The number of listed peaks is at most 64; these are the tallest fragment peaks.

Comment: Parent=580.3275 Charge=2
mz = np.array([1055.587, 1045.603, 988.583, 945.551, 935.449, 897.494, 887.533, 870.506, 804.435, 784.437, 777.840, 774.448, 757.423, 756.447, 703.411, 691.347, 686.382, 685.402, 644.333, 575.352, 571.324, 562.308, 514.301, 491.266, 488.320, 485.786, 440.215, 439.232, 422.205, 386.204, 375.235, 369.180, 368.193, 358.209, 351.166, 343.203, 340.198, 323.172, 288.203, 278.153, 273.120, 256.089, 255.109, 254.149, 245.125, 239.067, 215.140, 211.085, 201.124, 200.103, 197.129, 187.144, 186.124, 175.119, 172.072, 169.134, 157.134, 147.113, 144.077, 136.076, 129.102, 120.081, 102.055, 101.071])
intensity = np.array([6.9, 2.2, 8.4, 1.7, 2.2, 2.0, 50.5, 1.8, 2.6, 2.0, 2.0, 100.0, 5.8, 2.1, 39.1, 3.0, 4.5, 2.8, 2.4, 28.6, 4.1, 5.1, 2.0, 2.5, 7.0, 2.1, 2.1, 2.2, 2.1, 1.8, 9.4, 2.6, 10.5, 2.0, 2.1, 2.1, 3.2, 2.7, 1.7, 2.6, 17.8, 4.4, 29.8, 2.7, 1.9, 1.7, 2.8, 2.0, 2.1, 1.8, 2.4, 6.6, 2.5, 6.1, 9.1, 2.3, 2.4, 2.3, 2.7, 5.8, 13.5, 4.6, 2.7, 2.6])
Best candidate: GNTLATAKDLR
Probability: 0.75
Other candidates: none found
Neutral mass: 1158.640 Da
Peak annotations: 175.119 -> y1; 288.203 -> y2; 703.411 -> y6; 774.448 -> y7; 887.533 -> y8; 988.583 -> y9; 172.072 -> b2; 273.120 -> b3; 386.204 -> b4; 757.423 -> b8; 514.301 -> y4-17; 685.402 -> y6-18; 686.382 -> y6-17; 343.203 -> y6-18^2; 870.506 -> y8-17; 485.786 -> y9-18^2; 255.109 -> b3-18; 368.193 -> b4-18; 369.180 -> b4-17; 439.232 -> b5-18; 440.215 -> b5-17; 144.077 -> a2; 245.125 -> a3; 358.209 -> a4; 571.324 -> parent-18^2; 187.144 -> internal-TL-28; 197.129 -> internal-TL-18; 215.140 -> internal-TL

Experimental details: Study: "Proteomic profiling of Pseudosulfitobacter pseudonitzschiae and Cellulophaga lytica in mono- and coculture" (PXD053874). Species listed for the study: Cellulophaga lytica and Pseudosulfitobacter pseudonitzschiae. Digestion of the proteins employed trypsin. Instrument: Orbitrap Exploris 480; fragmentation: HCD.